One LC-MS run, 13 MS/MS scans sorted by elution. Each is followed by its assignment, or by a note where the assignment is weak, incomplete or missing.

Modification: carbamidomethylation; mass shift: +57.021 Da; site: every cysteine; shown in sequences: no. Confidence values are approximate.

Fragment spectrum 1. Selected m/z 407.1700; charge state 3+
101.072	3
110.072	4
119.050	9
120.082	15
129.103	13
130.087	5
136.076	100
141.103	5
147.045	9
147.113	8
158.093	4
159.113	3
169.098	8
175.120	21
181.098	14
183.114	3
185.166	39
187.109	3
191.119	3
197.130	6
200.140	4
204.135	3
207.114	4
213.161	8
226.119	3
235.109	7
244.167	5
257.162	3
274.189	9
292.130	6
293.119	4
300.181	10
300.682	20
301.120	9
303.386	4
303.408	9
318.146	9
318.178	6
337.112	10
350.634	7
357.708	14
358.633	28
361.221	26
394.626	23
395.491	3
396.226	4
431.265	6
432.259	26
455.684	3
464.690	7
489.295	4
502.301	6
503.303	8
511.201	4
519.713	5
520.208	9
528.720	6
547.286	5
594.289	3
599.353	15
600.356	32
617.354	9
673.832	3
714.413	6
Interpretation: YQLDDDASVR with a calcium ion in place of two protons (+37.947 Da) (unlocalised) (prob. 0.90)
Precursor neutral mass: 1218.488 Da
Peak labels: Imm-Q 101.072 | Imm-Y 136.076 | y(1)-NH3+ 158.093 | y(1)+ 175.120 | y(2)-NH3+ 257.162 | y(2)+ 274.189 | b(2)+ 292.130 | y(6)++ 350.634 | y(3)+ 361.221 | y(4)+ 432.259 | y(8)-H2O++ 455.684 | y(8)++ 464.690 | y(9)-H2O++ 519.713 | y(9)-NH3++ 520.208 | y(9)++ 528.720 | y(5)+ 547.286

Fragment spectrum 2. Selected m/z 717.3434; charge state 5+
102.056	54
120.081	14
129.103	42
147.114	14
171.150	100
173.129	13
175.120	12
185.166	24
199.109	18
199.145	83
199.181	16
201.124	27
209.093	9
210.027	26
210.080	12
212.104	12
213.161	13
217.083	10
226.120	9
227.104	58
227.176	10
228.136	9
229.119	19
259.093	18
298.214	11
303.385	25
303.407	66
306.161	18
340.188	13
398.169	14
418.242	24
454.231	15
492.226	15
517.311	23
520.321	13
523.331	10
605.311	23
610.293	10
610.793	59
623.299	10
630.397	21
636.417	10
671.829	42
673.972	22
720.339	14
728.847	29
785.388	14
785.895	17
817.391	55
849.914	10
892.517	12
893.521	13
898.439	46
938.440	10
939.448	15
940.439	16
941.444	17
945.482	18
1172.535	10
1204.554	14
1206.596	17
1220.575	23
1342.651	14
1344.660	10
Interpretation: VVVSFNVN[Deamidated]HTVDSEEEPEINPNADKPDLGEMR selected as M+1 (prob. 0.40) or VVVSFN[Deamidated]VNHTVDSEEEPEINPNADKPDLGEMR selected as M+1 (prob. 0.40) or VVVSFNVNHTVDSEEEPEINPNADKPDLGEMR selected as M+2 (prob. 0.05)
A deamidated peptide is hard to tell from a heavier isotope of the unmodified one.
Precursor neutral mass: 3581.681 Da (M+1 peak)
Peak labels, assuming the first: Imm-E 102.056 | Imm-F 120.081 | a(2)+ 171.150 | y(1)+ 175.120 | b(2)+ 199.145 | b(3)+ 298.214 | y(2)+ 306.161 | int. PEI 340.188 | int. PNAD 398.169 | int. PEIN 454.231 | y(4)+ 492.226 | y(5)+ 605.311 | y(11)++ 623.299 | y(12)++ 671.829 | y(6)+ 720.339 | y(13)++ 728.847 | y(14)++ 785.388 | y(14)++ 13C 785.895 | y(7)+ 817.391 | y(15)++ 849.914 | y(16)++ 898.439 | y(8)+ 945.482 | y(12)+ 1342.651

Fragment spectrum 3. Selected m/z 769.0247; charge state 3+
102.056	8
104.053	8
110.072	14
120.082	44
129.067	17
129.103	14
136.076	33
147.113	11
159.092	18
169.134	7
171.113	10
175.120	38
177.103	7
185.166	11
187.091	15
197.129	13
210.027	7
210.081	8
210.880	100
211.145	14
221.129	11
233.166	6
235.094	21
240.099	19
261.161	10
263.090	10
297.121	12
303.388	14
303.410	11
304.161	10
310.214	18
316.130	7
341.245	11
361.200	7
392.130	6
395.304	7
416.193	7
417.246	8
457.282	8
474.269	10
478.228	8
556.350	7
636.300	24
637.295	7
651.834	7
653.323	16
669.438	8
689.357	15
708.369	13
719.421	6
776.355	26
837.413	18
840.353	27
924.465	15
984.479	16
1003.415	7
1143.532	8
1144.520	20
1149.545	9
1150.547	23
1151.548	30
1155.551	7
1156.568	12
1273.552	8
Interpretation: LPVIFVCENNNYGM[Oxidation]GTSSER selected as M+2 (prob. 0.85) or none of these (prob. 0.15)
Monoisotopic mass: 2302.0358 Da; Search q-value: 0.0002; Precursor neutral mass: 2304.052 Da (M+2 peak); Order not fixed by the main ion series: L1-P2, I4-V6, C7-N11, G13-M14, G15-T16
Peak labels: Imm-E 102.056 | Imm-M 104.053 | Imm-F 120.082 | Imm-Y 136.076 | y(1)+ 175.120 | b(2)+ 211.145 | y(2)+ 304.161 | b(3)+ 310.214 | int. PVIF 457.282 | y(4)+ 478.228 | int. PVIFV 556.350 | y(6)+ 636.300 | b(6)+ 669.438 | y(8)-CH4SO+ 776.355 | y(8)+ 840.353 | y(9)+ 1003.415

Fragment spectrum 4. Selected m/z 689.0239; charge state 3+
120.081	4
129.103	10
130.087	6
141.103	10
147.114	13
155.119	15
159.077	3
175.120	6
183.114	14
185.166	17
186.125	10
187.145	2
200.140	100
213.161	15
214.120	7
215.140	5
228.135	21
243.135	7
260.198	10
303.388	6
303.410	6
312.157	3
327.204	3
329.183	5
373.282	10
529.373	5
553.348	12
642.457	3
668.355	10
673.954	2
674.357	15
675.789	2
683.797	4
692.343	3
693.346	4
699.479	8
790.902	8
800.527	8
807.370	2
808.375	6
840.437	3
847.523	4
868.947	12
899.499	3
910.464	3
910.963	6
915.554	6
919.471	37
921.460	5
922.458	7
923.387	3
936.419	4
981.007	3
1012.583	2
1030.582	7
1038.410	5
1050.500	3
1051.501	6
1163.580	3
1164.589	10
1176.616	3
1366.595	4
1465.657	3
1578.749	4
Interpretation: unassigned
Precursor neutral mass: 2064.050 Da

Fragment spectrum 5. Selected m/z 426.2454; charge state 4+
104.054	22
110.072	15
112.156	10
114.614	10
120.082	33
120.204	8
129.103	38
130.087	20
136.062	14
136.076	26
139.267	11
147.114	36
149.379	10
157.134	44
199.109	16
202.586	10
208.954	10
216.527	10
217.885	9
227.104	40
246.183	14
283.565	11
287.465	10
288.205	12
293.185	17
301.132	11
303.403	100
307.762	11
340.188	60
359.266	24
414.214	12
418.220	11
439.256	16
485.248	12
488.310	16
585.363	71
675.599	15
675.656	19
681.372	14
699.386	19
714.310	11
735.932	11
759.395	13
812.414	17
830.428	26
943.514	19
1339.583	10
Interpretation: AIYHLTMLATPELVK selected as M+2 (prob. 0.99)
Monoisotopic mass: 1698.9379 Da; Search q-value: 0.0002; Precursor neutral mass: 1700.952 Da (M+2 peak); Order not fixed by the main ion series: A1-H4, L5-T6, A9-T10
Peak labels: Imm-M 104.054 | Imm-H 110.072 | y(1)-H2O+ 129.103 | y(1)-NH3+ 130.087 | Imm-Y 136.076 | y(1)+ 147.114 | a(2)+ 157.134 | int. TP 199.109 | int. PE 227.104 | y(2)+ 246.183 | y(5)++ 293.185 | int. YH 301.132 | int. PEL 340.188 | y(3)+ 359.266 | int. IYH 414.214 | int. PELV 439.256 | b(4)+ 485.248 | y(4)+ 488.310 | y(5)+ 585.363 | b(6)-H2O+ 681.372 | b(6)+ 699.386 | b(7)-H2O+ 812.414 | b(7)+ 830.428 | b(8)+ 943.514

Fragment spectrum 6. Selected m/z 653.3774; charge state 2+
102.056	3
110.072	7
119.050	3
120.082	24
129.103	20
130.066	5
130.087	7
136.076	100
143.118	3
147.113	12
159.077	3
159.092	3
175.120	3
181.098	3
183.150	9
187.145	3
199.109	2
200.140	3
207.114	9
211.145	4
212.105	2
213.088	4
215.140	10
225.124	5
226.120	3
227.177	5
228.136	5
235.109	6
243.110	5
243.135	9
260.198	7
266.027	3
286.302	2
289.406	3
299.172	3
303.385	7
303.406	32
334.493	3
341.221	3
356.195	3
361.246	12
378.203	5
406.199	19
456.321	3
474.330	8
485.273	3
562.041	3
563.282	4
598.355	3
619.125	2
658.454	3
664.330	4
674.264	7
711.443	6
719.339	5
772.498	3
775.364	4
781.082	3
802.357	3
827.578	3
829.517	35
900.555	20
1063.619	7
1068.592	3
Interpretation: [Formyl]-TIYAGNAILTLK (prob. 0.90)
Monoisotopic mass: 1304.7340 Da; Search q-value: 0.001; Precursor neutral mass: 1304.740 Da; Order not fixed by the main ion series: T1-I2
Peak labels: a(1)+ 102.056 | y(1)-H2O+ 129.103 | y(1)-NH3+ 130.087 | Imm-Y 136.076 | y(1)+ 147.113 | int. YA-CO 207.114 | a(2)+ 215.140 | b(2)-H2O+ 225.124 | int. IL 227.177 | int. YA 235.109 | int. AGN 243.110 | b(2)+ 243.135 | y(2)+ 260.198 | int. NAI 299.172 | int. GNAI 356.195 | y(3)+ 361.246 | a(3)+ 378.203 | b(3)+ 406.199 | y(4)-H2O+ 456.321 | y(4)+ 474.330 | y(6)+ 658.454 | b(7)+ 719.339 | y(7)+ 772.498 | y(8)+ 829.517 | y(9)+ 900.555 | y(10)+ 1063.619

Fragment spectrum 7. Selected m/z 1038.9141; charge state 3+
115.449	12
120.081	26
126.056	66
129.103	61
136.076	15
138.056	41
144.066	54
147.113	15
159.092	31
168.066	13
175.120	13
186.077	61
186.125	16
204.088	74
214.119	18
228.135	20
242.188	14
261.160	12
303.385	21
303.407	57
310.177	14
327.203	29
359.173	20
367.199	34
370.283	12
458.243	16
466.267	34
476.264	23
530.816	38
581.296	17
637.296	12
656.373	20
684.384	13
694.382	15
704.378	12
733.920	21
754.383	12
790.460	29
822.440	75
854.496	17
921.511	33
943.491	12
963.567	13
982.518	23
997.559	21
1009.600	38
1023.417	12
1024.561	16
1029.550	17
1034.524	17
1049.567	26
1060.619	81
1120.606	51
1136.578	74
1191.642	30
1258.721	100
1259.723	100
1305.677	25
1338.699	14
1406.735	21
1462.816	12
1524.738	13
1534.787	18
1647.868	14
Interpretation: KLKKPNWNPFNVLQTNAAQVGALDVGYK selected as M+1 (prob. 0.99)
Monoisotopic mass: 3112.6822 Da; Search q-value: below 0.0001; Precursor neutral mass: 3113.720 Da (M+1 peak); Order not fixed by the main ion series: K1-L2, K4-N8, P9-N11, G21-A22
Peak labels: Imm-F 120.081 | y(1)-H2O+ 129.103 | Imm-Y 136.076 | y(1)+ 147.113 | Imm-W 159.092 | int. VGA 228.135 | b(2)+ 242.188 | y(2)+ 310.177 | int. NVL 327.203 | int. NPF 359.173 | y(3)+ 367.199 | b(3)+ 370.283 | int. PFNV 458.243 | y(4)+ 466.267 | y(5)+ 581.296 | b(11)++ 684.384 | y(6)+ 694.382 | b(12)++ 733.920 | b(13)++ 790.460 | y(8)+ 822.440 | b(14)++ 854.496 | y(9)+ 921.511 | b(17)++ 997.559 | b(8)+ 1009.600 | b(18)-NH3++ 1024.561 | y(10)+ 1049.567 | y(11)+ 1120.606 | y(12)+ 1191.642 | y(13)+ 1305.677 | y(14)+ 1406.735 | y(15)+ 1534.787 | y(16)+ 1647.868

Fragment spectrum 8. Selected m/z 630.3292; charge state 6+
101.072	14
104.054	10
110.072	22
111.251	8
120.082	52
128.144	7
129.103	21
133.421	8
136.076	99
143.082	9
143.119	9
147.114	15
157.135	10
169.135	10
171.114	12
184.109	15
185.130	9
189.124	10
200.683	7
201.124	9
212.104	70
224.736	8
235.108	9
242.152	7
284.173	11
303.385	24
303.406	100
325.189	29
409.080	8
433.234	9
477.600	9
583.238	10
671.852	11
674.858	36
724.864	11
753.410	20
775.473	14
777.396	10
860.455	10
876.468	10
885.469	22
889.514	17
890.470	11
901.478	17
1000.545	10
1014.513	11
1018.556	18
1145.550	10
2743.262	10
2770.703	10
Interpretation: DDRGRIPVNATFQTVVPNIYAIGDCIHGPMLAHK selected as M+1 (prob. 0.55) or none of these (prob. 0.45)
Precursor neutral mass: 3775.932 Da (M+1 peak)
Peak labels: Imm-Q 101.072 | Imm-M 104.054 | Imm-H 110.072 | Imm-F 120.082 | y(1)-H2O+ 129.103 | Imm-Y 136.076 | y(1)+ 147.114 | int. AIG 242.152 | y(2)+ 284.173 | int. PNI 325.189 | b(12)++ 671.852 | y(13)++ 724.864 | y(7)+ 753.410 | b(14)-H2O++ 777.396 | b(16)-H2O++ 876.468 | b(16)++ 885.469 | y(8)+ 890.470

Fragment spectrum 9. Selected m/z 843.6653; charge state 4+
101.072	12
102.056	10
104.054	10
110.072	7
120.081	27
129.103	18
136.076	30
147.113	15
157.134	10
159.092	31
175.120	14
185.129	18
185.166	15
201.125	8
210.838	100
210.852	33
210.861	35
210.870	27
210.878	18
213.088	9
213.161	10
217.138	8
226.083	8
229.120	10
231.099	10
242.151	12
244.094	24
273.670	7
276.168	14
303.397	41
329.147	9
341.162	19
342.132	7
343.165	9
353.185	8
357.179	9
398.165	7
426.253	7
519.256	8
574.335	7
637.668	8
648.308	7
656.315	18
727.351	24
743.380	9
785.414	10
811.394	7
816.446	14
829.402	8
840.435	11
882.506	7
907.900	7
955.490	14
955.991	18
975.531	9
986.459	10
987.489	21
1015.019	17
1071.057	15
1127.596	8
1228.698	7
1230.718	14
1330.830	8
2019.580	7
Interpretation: MLQQLEEETELDPGWIQNGGIFIAHNETR selected as M+3 (prob. 0.85) or none of these (prob. 0.15)
Monoisotopic mass: 3367.6143 Da; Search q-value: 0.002; Precursor neutral mass: 3370.632 Da (M+3 peak); Order not fixed by the main ion series: M1-E6, E7-D12, P13-W15, I16-F22, N26-E27
Peak labels: Imm-Q 101.072 | Imm-E 102.056 | Imm-M 104.054 | Imm-H 110.072 | Imm-F 120.081 | Imm-W 159.092 | y(1)+ 175.120 | a(2)+ 217.138 | y(2)+ 276.168 | int. PGW 341.162 | y(4)+ 519.256 | y(5)+ 656.315 | y(6)+ 727.351 | b(6)+ 743.380 | y(14)++ 785.414 | y(7)+ 840.435 | y(17)++ 955.490 | y(17)++ 13C 955.991

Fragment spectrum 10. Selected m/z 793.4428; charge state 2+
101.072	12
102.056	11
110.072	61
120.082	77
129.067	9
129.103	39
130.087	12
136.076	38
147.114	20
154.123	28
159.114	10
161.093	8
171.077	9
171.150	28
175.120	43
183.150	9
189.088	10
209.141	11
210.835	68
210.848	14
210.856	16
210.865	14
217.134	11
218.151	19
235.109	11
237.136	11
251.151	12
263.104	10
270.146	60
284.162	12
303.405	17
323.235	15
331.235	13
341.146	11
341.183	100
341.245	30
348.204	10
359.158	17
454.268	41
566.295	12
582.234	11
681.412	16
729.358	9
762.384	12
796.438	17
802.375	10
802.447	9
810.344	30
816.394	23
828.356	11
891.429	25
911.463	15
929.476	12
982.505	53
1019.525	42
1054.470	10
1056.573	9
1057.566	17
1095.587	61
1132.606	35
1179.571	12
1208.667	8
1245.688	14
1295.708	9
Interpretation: [Formyl]-LQALIKENMGELAK (prob. 0.90)
Monoisotopic mass: 1584.8545 Da; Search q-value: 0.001; Precursor neutral mass: 1584.871 Da; Order not fixed by the main ion series: L1-Q2, N8-E11
Peak labels: Imm-Q 101.072 | Imm-E 102.056 | y(1)-H2O+ 129.103 | y(1)-NH3+ 130.087 | y(1)+ 147.114 | y(2)+ 218.151 | b(2)+ 270.146 | y(3)+ 331.235 | b(3)+ 341.183 | b(4)+ 454.268 | y(7)+ 762.384 | y(8)+ 891.429 | y(9)+ 1019.525 | y(10)+ 1132.606 | y(11)+ 1245.688

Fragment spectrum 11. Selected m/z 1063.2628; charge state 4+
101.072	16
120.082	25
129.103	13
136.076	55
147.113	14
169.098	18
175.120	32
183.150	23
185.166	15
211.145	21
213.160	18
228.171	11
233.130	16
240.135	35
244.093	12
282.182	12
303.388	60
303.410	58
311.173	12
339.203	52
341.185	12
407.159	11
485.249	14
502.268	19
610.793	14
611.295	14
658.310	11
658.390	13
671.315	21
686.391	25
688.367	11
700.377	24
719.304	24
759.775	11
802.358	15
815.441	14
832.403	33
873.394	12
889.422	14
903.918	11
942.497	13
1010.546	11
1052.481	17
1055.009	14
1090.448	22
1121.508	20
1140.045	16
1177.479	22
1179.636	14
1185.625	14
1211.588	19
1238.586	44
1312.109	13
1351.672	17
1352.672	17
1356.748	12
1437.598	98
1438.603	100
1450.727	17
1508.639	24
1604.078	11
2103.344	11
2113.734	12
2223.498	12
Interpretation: RLTDSGAMGYSVIVSATASDAAPLQYLAPYSGCAMGEYFR selected as M+3 (prob. 0.90)
Monoisotopic mass: 4245.9810 Da; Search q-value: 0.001; Precursor neutral mass: 4249.022 Da (M+3 peak); Order not fixed by the main ion series: R1-M8, S11-V12, S15-L27, P29-Y30, G32-C33, G36-E37, Y38-F39
Peak labels: Imm-Q 101.072 | Imm-F 120.082 | Imm-Y 136.076 | y(1)+ 175.120 | int. AAP 240.135 | int. APL 282.182 | int. PLQ 339.203 | y(3)+ 485.249 | int. PLQY 502.268 | b(12)-H2O++ 610.793 | b(12)-H2O++ 13C 611.295 | y(5)+ 671.315 | int. PLQYLA 686.391 | y(12)++ 719.304 | y(6)+ 802.358 | b(8)+ 832.403 | y(7)+ 873.394 | b(9)+ 889.422 | b(10)+ 1052.481 | y(9)+ 1090.448 | b(11)-H2O+ 1121.508 | y(10)+ 1177.479 | b(12)+ 1238.586 | b(13)+ 1351.672 | b(13)+ 13C 1352.672 | y(12)+ 1437.598 | y(12)+ 13C 1438.603 | b(14)+ 1450.727 | y(13)+ 1508.639

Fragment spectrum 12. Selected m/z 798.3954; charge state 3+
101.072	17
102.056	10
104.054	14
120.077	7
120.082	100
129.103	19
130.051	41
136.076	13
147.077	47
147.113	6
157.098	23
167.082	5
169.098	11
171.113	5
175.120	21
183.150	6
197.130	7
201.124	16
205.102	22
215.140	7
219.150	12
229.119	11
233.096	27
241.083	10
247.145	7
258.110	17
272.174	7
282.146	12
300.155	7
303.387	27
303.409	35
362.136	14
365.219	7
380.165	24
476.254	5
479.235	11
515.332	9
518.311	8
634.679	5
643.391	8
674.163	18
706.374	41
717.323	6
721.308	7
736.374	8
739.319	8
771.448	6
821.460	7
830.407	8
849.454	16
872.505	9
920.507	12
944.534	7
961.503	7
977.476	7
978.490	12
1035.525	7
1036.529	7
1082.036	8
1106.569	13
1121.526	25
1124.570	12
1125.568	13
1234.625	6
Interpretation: TMFVMEPAITFPFKFTDIEQ selected as M+1 (prob. 0.90)
Monoisotopic mass: 2391.1531 Da; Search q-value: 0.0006; Precursor neutral mass: 2392.164 Da (M+1 peak); Order not fixed by the main ion series: T1-M2, M5-E6, P7-F11, P12-E19
Peak labels: Imm-Q 101.072 | Imm-E 102.056 | Imm-M 104.054 | Imm-F 120.082 | y(1)-NH3+ 130.051 | y(1)+ 147.077 | a(2)+ 205.102 | b(2)+ 233.096 | y(2)-H2O+ 258.110 | b(3)+ 380.165 | b(4)+ 479.235 | b(6)-H2O+ 721.308 | int. PFKFTD 736.374 | b(6)+ 739.319 | y(9)-H2O+ 1106.569 | y(9)+ 1124.570 | y(9)+ 13C 1125.568

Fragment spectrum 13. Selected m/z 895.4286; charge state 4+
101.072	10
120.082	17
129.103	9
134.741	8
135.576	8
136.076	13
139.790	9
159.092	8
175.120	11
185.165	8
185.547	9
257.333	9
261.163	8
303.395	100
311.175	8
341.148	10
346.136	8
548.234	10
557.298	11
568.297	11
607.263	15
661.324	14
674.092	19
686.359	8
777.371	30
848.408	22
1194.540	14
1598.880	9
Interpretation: VADDFLPELVEALASQMNPDQVCSVAGLCNSAR selected as M+2 (prob. 0.40) or VADDFLPELVEALASQMN[Deamidated]PDQVCSVAGLCNSAR selected as M+1 (prob. 0.15) or none of these (prob. 0.45)
A deamidated peptide is hard to tell from a heavier isotope of the unmodified one.
Precursor neutral mass: 3577.685 Da (M+2 peak)
Peak labels, assuming the first: Imm-Q 101.072 | Imm-F 120.082 | y(1)+ 175.120 | int. PDQ 341.148 | b(5)+ 548.234 | int. PELVE 568.297 | y(5)+ 607.263 | b(6)+ 661.324 | y(7)+ 777.371 | y(8)+ 848.408 | y(11)+ 1194.540

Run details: Sample species: Drosophila melanogaster. Proteolysis was carried out with trypsin. Fragmentation was done with HCD.